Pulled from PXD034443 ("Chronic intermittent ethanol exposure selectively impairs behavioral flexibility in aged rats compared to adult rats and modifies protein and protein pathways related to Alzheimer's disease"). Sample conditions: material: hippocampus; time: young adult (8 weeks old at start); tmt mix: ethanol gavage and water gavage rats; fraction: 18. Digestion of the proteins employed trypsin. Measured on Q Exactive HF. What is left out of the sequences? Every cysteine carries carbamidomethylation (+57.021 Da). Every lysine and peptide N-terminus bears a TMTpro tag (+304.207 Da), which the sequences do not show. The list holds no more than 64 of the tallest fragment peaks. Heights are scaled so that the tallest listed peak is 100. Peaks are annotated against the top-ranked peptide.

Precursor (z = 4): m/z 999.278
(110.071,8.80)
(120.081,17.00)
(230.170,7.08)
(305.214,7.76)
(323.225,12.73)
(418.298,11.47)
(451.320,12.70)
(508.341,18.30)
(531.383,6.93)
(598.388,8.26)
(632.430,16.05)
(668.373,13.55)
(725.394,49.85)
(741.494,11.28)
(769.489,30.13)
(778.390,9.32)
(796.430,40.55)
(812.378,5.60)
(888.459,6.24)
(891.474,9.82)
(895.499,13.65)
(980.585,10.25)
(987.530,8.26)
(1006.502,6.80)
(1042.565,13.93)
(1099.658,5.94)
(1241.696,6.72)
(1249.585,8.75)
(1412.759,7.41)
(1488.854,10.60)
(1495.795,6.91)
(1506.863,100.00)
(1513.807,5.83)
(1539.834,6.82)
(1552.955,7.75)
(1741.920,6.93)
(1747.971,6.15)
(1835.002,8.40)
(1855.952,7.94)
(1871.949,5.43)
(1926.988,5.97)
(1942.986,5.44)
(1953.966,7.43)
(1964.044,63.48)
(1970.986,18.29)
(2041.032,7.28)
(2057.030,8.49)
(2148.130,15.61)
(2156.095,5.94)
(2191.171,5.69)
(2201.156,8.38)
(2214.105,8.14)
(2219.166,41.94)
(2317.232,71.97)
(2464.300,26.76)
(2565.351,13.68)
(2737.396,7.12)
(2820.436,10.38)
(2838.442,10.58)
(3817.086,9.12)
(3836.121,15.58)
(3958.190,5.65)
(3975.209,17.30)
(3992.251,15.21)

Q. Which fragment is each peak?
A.
imm. F: 120.081
intact tag: 305.214
b1: 418.298
y1: 451.320
y2: 508.341
y3: 668.373
y4: 725.394
y5: 796.430
b4: 888.459
y6: 895.499
b5: 987.530
y7: 1042.565
b7-H2O: 1488.854
b7: 1506.863
b10: 1747.971
b11: 1835.002
b12: 1964.044
b14: 2148.130
a15: 2191.171
b15-H2O: 2201.156
b15: 2219.166

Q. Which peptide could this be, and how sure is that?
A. ICYFVSKPGSSEPSAVFTGDTLFVAGCGK [99%]